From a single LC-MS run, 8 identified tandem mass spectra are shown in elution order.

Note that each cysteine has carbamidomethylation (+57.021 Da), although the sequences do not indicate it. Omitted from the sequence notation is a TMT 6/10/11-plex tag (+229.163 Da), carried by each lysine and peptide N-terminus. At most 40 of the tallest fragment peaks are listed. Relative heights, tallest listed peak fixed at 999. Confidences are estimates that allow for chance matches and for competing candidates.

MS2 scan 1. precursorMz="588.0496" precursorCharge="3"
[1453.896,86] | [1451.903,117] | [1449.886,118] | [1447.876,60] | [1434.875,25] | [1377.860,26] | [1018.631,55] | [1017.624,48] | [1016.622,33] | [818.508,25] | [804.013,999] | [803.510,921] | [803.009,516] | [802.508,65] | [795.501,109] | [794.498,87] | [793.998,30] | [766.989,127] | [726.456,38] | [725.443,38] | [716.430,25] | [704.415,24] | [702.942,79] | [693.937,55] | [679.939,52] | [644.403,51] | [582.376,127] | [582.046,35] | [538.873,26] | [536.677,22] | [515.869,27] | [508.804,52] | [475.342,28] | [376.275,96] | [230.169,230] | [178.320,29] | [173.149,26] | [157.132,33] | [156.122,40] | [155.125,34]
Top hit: KNKDNVK [0.90]
Identified fragments:
[1453.896,86] = unknown | [1451.903,117] = unknown | [1449.886,118] = unknown | [1447.876,60] = unknown | [1434.875,25] = unknown | [1377.860,26] = unknown | [1018.631,55] = unknown | [1017.624,48] = unknown | [1016.622,33] = unknown | [818.508,25] = unknown | [804.013,999] = unknown | [803.510,921] = unknown | [803.009,516] = unknown | [802.508,65] = unknown | [795.501,109] = unknown | [794.498,87] = unknown | [793.998,30] = unknown | [766.989,127] = unknown | [726.456,38] = unknown | [725.443,38] = unknown | [716.430,25] = unknown | [704.415,24] = y_4 | [702.942,79] = unknown | [693.937,55] = b_6^2+ | [679.939,52] = unknown | [644.403,51] = b_5^2+ | [582.376,127] = p-NH3^3+ | [582.046,35] = p-H2O^3+ | [538.873,26] = unknown | [536.677,22] = unknown | [515.869,27] = unknown | [508.804,52] = unknown | [475.342,28] = y_2 | [376.275,96] = y_1 | [230.169,230] = intact tag | [178.320,29] = unknown | [173.149,26] = unknown | [157.132,33] = unknown | [156.122,40] = unknown | [155.125,34] = unknown

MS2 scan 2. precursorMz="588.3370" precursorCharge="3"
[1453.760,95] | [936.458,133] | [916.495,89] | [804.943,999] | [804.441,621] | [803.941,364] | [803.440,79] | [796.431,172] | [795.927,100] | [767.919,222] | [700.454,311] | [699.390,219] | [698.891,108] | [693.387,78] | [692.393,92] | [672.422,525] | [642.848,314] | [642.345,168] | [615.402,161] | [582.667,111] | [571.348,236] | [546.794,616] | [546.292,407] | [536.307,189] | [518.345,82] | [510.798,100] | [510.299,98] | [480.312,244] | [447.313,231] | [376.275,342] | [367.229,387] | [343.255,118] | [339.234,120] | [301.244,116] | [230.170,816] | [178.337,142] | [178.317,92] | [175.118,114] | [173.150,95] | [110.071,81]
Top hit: HLPDRQDGPAAK [0.99]
Identified fragments:
[1453.760,95] = unknown | [936.458,133] = unknown | [916.495,89] = unknown | [804.943,999] = unknown | [804.441,621] = unknown | [803.941,364] = unknown | [803.440,79] = unknown | [796.431,172] = unknown | [795.927,100] = unknown | [767.919,222] = unknown | [700.454,311] = unknown | [699.390,219] = unknown | [698.891,108] = y_11^2+ | [693.387,78] = unknown | [692.393,92] = b_4 | [672.422,525] = y_5 | [642.848,314] = unknown | [642.345,168] = y_10^2+ | [615.402,161] = y_4 | [582.667,111] = p-NH3^3+ | [571.348,236] = unknown | [546.794,616] = unknown | [546.292,407] = b_7^2+ | [536.307,189] = y_8^2+ | [518.345,82] = y_3 | [510.798,100] = unknown | [510.299,98] = unknown | [480.312,244] = b_2 | [447.313,231] = y_2 | [376.275,342] = y_1 | [367.229,387] = b_1 | [343.255,118] = unknown | [339.234,120] = a_1 | [301.244,116] = unknown | [230.170,816] = intact tag | [178.337,142] = unknown | [178.317,92] = unknown | [175.118,114] = unknown | [173.150,95] = unknown | [110.071,81] = imm. H

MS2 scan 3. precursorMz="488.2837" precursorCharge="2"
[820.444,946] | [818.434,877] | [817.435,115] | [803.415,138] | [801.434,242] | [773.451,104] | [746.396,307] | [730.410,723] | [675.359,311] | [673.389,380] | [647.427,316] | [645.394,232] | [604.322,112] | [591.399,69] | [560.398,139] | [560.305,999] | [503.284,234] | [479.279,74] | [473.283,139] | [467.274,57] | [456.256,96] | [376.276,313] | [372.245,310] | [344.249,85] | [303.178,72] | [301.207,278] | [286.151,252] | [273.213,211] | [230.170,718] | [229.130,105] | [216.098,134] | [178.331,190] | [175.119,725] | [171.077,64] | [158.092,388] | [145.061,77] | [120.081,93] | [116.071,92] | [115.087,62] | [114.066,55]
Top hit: AAMGLGAR [0.99]
Identified fragments:
[820.444,946] = unknown | [818.434,877] = unknown | [817.435,115] = unknown | [803.415,138] = unknown | [801.434,242] = unknown | [773.451,104] = unknown | [746.396,307] = unknown | [730.410,723] = b_6 | [675.359,311] = y_7 | [673.389,380] = b_5 | [647.427,316] = unknown | [645.394,232] = a_5 | [604.322,112] = y_6 | [591.399,69] = unknown | [560.398,139] = unknown | [560.305,999] = b_4 | [503.284,234] = b_3 | [479.279,74] = p-H2O^2+ | [473.283,139] = y_5 | [467.274,57] = unknown | [456.256,96] = y_5-NH3 | [376.276,313] = unknown | [372.245,310] = b_2 | [344.249,85] = a_2 | [303.178,72] = y_3 | [301.207,278] = b_1 | [286.151,252] = y_3-NH3 | [273.213,211] = a_1 | [230.170,718] = intact tag | [229.130,105] = y_2-NH3 | [216.098,134] = unknown | [178.331,190] = unknown | [175.119,725] = y_1 | [171.077,64] = unknown | [158.092,388] = y_1-NH3 | [145.061,77] = unknown | [120.081,93] = unknown | [116.071,92] = unknown | [115.087,62] = unknown | [114.066,55] = unknown

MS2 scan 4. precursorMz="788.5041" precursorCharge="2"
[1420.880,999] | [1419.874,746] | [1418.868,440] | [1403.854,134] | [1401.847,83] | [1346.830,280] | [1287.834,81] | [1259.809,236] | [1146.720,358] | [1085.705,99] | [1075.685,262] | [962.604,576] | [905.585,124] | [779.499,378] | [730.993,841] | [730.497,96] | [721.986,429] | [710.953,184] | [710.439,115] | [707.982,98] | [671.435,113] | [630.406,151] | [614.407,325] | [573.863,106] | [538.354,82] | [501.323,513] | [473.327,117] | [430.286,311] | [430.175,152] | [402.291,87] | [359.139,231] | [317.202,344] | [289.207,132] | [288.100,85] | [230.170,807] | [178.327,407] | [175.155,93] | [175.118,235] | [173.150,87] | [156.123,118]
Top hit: SLALGGKKD [0.99]
Identified fragments:
[1420.880,999] = unknown | [1419.874,746] = unknown | [1418.868,440] = unknown | [1403.854,134] = unknown | [1401.847,83] = unknown | [1346.830,280] = unknown | [1287.834,81] = unknown | [1259.809,236] = y_8 | [1146.720,358] = y_7 | [1085.705,99] = b_7 | [1075.685,262] = y_6 | [962.604,576] = y_5 | [905.585,124] = y_4 | [779.499,378] = p-H2O^2+ | [730.993,841] = unknown | [730.497,96] = unknown | [721.986,429] = b_8^2+ | [710.953,184] = unknown | [710.439,115] = b_6-H2O | [707.982,98] = unknown | [671.435,113] = b_5 | [630.406,151] = y_8^2+ | [614.407,325] = b_4 | [573.863,106] = y_7^2+ | [538.354,82] = y_6^2+ | [501.323,513] = b_3 | [473.327,117] = a_3 | [430.286,311] = b_2 | [430.175,152] = unknown | [402.291,87] = a_2 | [359.139,231] = unknown | [317.202,344] = b_1 | [289.207,132] = a_1 | [288.100,85] = unknown | [230.170,807] = intact tag | [178.327,407] = unknown | [175.155,93] = unknown | [175.118,235] = unknown | [173.150,87] = unknown | [156.123,118] = unknown

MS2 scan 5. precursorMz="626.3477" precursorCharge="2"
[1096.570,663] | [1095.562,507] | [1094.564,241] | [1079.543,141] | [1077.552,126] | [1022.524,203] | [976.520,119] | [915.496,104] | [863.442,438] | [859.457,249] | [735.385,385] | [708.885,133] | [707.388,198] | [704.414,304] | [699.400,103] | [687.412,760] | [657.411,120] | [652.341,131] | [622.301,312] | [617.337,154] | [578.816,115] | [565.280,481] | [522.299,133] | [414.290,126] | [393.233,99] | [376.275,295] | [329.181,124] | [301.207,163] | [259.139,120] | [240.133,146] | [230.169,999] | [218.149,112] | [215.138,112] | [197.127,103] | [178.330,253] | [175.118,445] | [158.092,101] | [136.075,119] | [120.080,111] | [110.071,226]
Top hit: YGDGIQLTR [0.99]
Identified fragments:
[1096.570,663] = unknown | [1095.562,507] = unknown | [1094.564,241] = unknown | [1079.543,141] = unknown | [1077.552,126] = unknown | [1022.524,203] = unknown | [976.520,119] = b_7 | [915.496,104] = unknown | [863.442,438] = b_6 | [859.457,249] = y_8 | [735.385,385] = b_5 | [708.885,133] = unknown | [707.388,198] = a_5 | [704.414,304] = unknown | [699.400,103] = unknown | [687.412,760] = y_6 | [657.411,120] = unknown | [652.341,131] = unknown | [622.301,312] = b_4 | [617.337,154] = p-H2O^2+ | [578.816,115] = unknown | [565.280,481] = b_3 | [522.299,133] = unknown | [414.290,126] = unknown | [393.233,99] = b_1 | [376.275,295] = unknown | [329.181,124] = unknown | [301.207,163] = unknown | [259.139,120] = y_2-NH3 | [240.133,146] = unknown | [230.169,999] = intact tag | [218.149,112] = unknown | [215.138,112] = unknown | [197.127,103] = unknown | [178.330,253] = unknown | [175.118,445] = y_1 | [158.092,101] = y_1-NH3 | [136.075,119] = imm. Y | [120.080,111] = unknown | [110.071,226] = unknown

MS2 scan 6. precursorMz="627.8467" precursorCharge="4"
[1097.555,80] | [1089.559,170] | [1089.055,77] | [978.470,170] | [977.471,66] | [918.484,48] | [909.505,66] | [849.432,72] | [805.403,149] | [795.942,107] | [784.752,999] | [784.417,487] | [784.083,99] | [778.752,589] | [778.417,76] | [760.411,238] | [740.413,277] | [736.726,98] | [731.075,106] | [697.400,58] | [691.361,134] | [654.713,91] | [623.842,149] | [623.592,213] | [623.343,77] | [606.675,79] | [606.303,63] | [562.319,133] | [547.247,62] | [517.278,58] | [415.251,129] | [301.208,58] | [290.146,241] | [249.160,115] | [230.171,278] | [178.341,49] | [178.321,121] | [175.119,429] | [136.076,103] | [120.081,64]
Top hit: ANFENLAKEKEQEDR [0.99]
Identified fragments:
[1097.555,80] = unknown | [1089.559,170] = unknown | [1089.055,77] = unknown | [978.470,170] = unknown | [977.471,66] = unknown | [918.484,48] = b_6 | [909.505,66] = y_11^2+ | [849.432,72] = unknown | [805.403,149] = b_5 | [795.942,107] = y_9^2+ | [784.752,999] = unknown | [784.417,487] = unknown | [784.083,99] = unknown | [778.752,589] = b_14^3+ | [778.417,76] = unknown | [760.411,238] = unknown | [740.413,277] = b_13^3+ | [736.726,98] = y_14^3+ | [731.075,106] = unknown | [697.400,58] = b_12^3+ | [691.361,134] = b_4 | [654.713,91] = b_11^3+ | [623.842,149] = p-NH3^4+ M+1 | [623.592,213] = p-NH3^4+ | [623.343,77] = p-H2O^4+ | [606.675,79] = y_11^3+ | [606.303,63] = unknown | [562.319,133] = b_3 | [547.247,62] = y_4 | [517.278,58] = y_6^2+ | [415.251,129] = b_2 | [301.208,58] = b_1 | [290.146,241] = y_2 | [249.160,115] = unknown | [230.171,278] = intact tag | [178.341,49] = unknown | [178.321,121] = unknown | [175.119,429] = y_1 | [136.076,103] = unknown | [120.081,64] = imm. F

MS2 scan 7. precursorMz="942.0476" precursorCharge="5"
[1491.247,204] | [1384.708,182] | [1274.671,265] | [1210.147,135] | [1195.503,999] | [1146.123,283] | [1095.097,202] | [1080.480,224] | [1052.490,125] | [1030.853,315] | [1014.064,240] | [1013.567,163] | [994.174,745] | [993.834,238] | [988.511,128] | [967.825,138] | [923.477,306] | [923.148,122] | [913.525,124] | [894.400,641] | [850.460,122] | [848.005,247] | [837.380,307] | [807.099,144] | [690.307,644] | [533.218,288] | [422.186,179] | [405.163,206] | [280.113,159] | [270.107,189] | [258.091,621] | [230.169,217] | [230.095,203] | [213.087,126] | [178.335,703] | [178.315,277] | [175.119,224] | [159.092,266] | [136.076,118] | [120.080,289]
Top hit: GCQDFGWDPCFQPDGYEQTYAEMPKAEKNAVSHR [0.90]
Identified fragments:
[1491.247,204] = unknown | [1384.708,182] = unknown | [1274.671,265] = unknown | [1210.147,135] = unknown | [1195.503,999] = b_8 | [1146.123,283] = unknown | [1095.097,202] = y_15^2+ | [1080.480,224] = b_7 | [1052.490,125] = unknown | [1030.853,315] = unknown | [1014.064,240] = y_14^2+ M+1 | [1013.567,163] = y_14^2+ | [994.174,745] = y_22^3+ M+1 | [993.834,238] = y_22^3+ | [988.511,128] = unknown | [967.825,138] = unknown | [923.477,306] = y_20^3+ M+1 | [923.148,122] = y_20^3+ | [913.525,124] = y_12^2+ | [894.400,641] = b_6 | [850.460,122] = unknown | [848.005,247] = y_11^2+ | [837.380,307] = b_5 | [807.099,144] = unknown | [690.307,644] = b_4 | [533.218,288] = int PCFQ | [422.186,179] = unknown | [405.163,206] = unknown | [280.113,159] = unknown | [270.107,189] = int PDG | [258.091,621] = int PC | [230.169,217] = intact tag | [230.095,203] = int PC-CO | [213.087,126] = int DP | [178.335,703] = unknown | [178.315,277] = unknown | [175.119,224] = y_1 | [159.092,266] = imm. W | [136.076,118] = imm. Y | [120.080,289] = imm. F

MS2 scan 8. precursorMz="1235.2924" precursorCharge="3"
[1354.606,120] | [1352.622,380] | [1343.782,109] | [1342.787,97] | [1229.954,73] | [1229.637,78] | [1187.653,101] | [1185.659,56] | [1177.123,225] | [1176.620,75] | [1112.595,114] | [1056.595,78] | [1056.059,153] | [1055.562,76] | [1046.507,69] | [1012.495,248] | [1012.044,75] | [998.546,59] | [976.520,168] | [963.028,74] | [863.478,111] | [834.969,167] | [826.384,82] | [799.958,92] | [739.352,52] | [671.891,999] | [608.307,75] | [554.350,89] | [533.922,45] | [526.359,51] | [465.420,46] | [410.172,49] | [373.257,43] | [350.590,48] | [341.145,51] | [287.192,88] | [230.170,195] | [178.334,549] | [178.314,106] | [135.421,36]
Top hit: GPGITGTKGDPTGAGPEASLEPGADSVSMQAFSR [0.90]
Identified fragments:
[1354.606,120] = unknown | [1352.622,380] = y_13 | [1343.782,109] = b_10 M+1 | [1342.787,97] = b_10 | [1229.954,73] = unknown | [1229.637,78] = unknown | [1187.653,101] = unknown | [1185.659,56] = unknown | [1177.123,225] = unknown | [1176.620,75] = b_21^2+ | [1112.595,114] = unknown | [1056.595,78] = unknown | [1056.059,153] = b_19^2+ M+1 | [1055.562,76] = b_19^2+ | [1046.507,69] = unknown | [1012.495,248] = y_9 | [1012.044,75] = b_18^2+ | [998.546,59] = unknown | [976.520,168] = b_17^2+ | [963.028,74] = unknown | [863.478,111] = b_15^2+ | [834.969,167] = b_14^2+ | [826.384,82] = y_7 | [799.958,92] = unknown | [739.352,52] = y_6 | [671.891,999] = b_10^2+ | [608.307,75] = y_5 | [554.350,89] = b_4 | [533.922,45] = unknown | [526.359,51] = unknown | [465.420,46] = unknown | [410.172,49] = unknown | [373.257,43] = unknown | [350.590,48] = unknown | [341.145,51] = int PGAD | [287.192,88] = b_1 | [230.170,195] = intact tag | [178.334,549] = unknown | [178.314,106] = unknown | [135.421,36] = unknown

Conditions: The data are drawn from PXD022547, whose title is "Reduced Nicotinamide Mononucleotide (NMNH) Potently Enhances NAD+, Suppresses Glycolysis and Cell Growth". Organism: Homo sapiens. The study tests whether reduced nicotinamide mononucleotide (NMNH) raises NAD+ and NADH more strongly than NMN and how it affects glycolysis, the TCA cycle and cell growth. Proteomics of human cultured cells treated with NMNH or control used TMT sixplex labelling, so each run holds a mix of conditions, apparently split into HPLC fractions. Enzyme used for proteolysis: trypsin. Acquisition details: instrument Orbitrap Fusion Lumos, fragmentation HCD.